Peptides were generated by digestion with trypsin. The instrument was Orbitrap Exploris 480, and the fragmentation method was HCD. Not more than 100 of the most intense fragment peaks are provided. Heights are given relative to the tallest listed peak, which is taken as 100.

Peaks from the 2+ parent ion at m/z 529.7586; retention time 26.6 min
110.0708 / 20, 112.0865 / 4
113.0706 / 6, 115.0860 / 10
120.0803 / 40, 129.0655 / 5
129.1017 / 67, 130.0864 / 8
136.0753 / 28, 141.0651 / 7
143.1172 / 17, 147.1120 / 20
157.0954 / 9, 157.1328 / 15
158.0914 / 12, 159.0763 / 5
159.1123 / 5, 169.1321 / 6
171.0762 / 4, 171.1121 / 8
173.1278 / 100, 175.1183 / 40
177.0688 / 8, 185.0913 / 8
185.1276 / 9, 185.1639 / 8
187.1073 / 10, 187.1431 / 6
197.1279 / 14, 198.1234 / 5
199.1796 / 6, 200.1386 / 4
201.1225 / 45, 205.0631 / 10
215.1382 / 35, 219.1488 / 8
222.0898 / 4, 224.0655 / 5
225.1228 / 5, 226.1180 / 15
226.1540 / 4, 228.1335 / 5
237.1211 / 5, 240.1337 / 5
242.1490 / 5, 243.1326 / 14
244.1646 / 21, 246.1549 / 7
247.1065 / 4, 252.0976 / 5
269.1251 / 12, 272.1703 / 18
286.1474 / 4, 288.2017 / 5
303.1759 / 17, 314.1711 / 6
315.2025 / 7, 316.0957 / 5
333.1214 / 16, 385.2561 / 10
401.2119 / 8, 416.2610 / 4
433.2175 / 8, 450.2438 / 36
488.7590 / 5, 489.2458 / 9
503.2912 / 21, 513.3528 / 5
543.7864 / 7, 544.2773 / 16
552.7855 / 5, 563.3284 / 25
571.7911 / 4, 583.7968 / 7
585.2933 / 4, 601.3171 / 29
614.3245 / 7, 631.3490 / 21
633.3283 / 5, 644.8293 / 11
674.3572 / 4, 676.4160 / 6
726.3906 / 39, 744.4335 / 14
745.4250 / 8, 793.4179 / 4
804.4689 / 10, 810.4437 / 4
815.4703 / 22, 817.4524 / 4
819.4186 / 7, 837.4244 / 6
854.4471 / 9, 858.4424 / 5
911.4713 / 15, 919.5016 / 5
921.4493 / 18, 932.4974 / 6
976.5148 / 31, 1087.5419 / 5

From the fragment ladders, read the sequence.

The neutral mass is 1057.503 Da for the 2+ precursor at m/z 529.7586.

Here is the y series, read from the C-terminus and starting from water plus a proton (19.018):
y1 175.1183: +156.1005 = R
y2 246.1549: +71.0366 = A
y3 303.1759: +57.0210 = G
y4 450.2438: +147.0679 = F
y5 563.3284: +113.0846 = L/I
y6 726.3906: +163.0622 = Y
y7 854.4471: +128.0565 = Q
y8 911.4713: +57.0242 = G
Subtracting the last y ion from MH+: 147.04 = M(+15.99)

The b series is read from the N-terminus and starts from a proton (1.007):
b2 205.0631: +204.0558 = tentatively G + M(+15.99), order unknown
b3 333.1214: +128.0583 = Q

M[Oxidation]GQYIFGAR matches; calculated mass 1057.502 Da. Telling L from I takes more than these masses.

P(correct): 99%
Peak assignments: [(112.09, "immonium R-NH3"), (120.08, "immonium F"), (136.08, "immonium Y"), (141.07, "b2-CH4SO"), (158.09, "y1-NH3"), (175.12, "y1"), (177.07, "a2"), (205.06, "b2"), (246.15, "y2"), (269.13, "b3-CH4SO"), (286.15, "y3-NH3"), (303.18, "y3"), (316.10, "b3-NH3"), (333.12, "b3"), (433.22, "y4-NH3"), (450.24, "y4"), (563.33, "y5"), (726.39, "y6"), (837.42, "y7-NH3"), (854.45, "y7"), (911.47, "y8")]